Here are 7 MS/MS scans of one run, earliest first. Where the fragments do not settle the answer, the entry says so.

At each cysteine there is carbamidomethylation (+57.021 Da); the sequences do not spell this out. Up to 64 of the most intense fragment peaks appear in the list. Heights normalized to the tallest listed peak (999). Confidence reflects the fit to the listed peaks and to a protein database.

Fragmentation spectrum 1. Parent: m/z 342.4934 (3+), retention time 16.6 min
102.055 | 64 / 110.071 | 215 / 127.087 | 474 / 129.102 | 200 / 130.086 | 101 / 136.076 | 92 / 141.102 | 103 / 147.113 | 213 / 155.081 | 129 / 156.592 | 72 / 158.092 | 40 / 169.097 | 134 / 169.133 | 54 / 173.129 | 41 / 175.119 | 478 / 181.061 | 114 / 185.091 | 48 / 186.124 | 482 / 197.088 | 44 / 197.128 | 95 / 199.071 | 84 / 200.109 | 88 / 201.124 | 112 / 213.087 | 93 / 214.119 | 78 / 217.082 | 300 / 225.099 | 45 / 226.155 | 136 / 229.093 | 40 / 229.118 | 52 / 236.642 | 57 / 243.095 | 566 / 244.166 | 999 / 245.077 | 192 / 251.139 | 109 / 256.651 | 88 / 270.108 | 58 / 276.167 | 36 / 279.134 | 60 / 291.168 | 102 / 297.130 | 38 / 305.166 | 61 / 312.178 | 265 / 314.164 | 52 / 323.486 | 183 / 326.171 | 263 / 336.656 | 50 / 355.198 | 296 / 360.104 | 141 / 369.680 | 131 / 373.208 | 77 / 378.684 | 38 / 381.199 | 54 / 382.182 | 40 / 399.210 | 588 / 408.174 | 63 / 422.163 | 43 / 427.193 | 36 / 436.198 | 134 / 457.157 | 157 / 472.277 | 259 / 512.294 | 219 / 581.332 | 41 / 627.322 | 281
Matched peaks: none made
Likeliest peptide: unidentified

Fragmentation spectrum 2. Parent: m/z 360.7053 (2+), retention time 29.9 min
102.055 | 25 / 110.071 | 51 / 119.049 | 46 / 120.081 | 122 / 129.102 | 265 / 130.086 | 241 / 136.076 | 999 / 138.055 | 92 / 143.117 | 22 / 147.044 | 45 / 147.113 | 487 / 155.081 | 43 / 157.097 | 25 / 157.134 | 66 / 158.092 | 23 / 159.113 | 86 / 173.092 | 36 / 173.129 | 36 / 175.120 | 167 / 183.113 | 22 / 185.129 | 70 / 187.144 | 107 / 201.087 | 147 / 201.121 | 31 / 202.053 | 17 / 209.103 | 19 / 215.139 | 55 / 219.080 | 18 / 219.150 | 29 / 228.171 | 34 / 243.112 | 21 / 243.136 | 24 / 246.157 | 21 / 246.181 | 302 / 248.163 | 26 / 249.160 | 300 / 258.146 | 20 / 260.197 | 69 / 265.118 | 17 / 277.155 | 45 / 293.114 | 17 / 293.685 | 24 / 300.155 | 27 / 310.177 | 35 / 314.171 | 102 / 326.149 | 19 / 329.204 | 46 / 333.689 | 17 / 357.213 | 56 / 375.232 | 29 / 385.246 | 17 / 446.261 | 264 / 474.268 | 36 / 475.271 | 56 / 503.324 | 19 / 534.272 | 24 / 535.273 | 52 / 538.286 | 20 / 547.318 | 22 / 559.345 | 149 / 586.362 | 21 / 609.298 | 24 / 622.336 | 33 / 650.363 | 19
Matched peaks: none made
Likeliest peptide: unassigned

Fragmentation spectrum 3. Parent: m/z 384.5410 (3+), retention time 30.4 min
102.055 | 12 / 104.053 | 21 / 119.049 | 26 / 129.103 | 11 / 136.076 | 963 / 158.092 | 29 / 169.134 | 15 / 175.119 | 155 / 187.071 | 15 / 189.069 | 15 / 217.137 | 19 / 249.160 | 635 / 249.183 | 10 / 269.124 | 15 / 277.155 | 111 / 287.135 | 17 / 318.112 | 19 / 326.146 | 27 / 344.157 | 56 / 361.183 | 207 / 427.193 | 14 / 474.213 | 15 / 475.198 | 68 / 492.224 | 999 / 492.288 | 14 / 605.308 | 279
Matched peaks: none made
Likeliest peptide: unidentified

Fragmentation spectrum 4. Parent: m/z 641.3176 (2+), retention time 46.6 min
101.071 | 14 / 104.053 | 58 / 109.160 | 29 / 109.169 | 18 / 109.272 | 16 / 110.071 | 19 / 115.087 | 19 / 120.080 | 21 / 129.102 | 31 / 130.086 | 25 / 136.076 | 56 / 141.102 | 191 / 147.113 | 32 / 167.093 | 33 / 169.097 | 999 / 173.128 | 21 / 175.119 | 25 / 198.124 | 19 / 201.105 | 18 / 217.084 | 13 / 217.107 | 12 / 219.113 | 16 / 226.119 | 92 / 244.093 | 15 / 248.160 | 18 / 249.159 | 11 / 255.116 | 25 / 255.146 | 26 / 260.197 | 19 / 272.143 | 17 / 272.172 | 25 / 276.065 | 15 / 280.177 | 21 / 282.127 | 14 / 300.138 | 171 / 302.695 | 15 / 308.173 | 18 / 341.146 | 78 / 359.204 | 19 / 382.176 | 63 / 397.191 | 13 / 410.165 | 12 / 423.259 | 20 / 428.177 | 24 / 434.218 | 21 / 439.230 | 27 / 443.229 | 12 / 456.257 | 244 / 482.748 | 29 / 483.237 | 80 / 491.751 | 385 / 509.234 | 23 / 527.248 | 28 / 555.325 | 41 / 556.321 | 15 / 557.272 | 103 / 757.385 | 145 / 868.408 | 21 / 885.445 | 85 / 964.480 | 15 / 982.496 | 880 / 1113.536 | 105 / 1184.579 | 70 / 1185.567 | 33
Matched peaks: none made
Likeliest peptide: unidentified

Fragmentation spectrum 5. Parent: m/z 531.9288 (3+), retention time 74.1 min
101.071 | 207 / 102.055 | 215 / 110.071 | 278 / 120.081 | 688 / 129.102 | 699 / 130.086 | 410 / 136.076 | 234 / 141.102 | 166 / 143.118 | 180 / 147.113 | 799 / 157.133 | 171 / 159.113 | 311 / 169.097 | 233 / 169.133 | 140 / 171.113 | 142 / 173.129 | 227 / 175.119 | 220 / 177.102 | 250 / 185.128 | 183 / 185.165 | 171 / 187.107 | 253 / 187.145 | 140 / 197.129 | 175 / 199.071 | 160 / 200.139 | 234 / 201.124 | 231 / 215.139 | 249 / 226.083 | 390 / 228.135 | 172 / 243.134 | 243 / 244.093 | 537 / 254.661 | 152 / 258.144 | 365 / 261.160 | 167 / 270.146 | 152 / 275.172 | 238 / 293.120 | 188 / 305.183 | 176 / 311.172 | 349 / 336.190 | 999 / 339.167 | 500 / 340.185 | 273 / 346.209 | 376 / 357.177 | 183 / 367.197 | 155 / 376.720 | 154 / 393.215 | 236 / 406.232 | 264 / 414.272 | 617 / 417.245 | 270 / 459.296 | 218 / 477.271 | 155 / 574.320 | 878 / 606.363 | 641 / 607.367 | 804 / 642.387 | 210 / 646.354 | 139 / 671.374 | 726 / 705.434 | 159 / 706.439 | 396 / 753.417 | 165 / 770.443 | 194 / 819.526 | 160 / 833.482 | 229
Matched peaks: none made
Likeliest peptide: unknown

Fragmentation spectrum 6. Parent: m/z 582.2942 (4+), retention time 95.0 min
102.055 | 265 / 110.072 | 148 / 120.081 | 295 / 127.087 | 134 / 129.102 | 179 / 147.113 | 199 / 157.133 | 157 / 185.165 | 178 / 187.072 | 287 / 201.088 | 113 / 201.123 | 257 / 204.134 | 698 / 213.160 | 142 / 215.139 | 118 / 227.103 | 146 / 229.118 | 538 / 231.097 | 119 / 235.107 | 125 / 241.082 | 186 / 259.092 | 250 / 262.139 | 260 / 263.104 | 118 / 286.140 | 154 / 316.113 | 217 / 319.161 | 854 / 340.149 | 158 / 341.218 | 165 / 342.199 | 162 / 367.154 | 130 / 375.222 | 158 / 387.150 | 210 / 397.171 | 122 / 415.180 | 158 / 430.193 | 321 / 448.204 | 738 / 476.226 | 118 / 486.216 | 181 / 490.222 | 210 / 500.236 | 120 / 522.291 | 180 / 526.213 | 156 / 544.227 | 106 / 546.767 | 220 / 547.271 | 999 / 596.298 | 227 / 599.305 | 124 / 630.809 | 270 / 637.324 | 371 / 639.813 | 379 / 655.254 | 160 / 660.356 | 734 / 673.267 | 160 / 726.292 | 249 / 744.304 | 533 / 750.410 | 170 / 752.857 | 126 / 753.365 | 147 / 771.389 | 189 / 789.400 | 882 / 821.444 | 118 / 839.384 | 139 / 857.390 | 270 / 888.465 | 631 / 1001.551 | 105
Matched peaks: none made
Likeliest peptide: none found

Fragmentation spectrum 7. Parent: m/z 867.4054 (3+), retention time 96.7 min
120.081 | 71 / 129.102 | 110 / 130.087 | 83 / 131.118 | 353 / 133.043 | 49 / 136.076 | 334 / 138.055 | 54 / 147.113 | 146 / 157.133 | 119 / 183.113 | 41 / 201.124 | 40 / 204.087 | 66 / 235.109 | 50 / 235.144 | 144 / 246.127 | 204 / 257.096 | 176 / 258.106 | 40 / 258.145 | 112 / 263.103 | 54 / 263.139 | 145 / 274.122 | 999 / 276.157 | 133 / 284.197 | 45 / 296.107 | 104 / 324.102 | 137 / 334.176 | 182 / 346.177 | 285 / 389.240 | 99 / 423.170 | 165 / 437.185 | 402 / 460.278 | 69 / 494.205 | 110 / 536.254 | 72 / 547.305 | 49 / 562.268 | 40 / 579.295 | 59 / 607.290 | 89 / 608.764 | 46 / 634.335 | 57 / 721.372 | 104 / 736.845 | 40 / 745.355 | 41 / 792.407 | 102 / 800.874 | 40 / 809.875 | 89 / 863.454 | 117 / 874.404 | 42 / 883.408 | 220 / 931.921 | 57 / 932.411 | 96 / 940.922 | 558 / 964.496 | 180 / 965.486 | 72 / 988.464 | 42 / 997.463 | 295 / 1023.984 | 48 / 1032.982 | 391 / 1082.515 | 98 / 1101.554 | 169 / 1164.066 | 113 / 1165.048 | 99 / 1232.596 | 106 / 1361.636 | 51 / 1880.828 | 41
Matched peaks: none made
Likeliest peptide: no confident match

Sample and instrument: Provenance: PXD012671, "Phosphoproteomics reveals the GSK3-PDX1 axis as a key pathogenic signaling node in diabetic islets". The study's record names Homo sapiens and Mus musculus. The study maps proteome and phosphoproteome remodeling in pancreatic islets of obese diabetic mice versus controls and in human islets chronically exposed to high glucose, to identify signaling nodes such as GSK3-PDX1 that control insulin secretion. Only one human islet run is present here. SDC lysis, single-step reduction/alkylation, tryptic digestion (iST); phosphopeptides enriched with TiO2 (EasyPhos); single-run LC-MS/MS without prefractionation on Q Exactive. Experimental condition: material: pancreatic islets. Digestion enzyme: trypsin. Mass spectrometer: Q Exactive. Fragmentation method: HCD.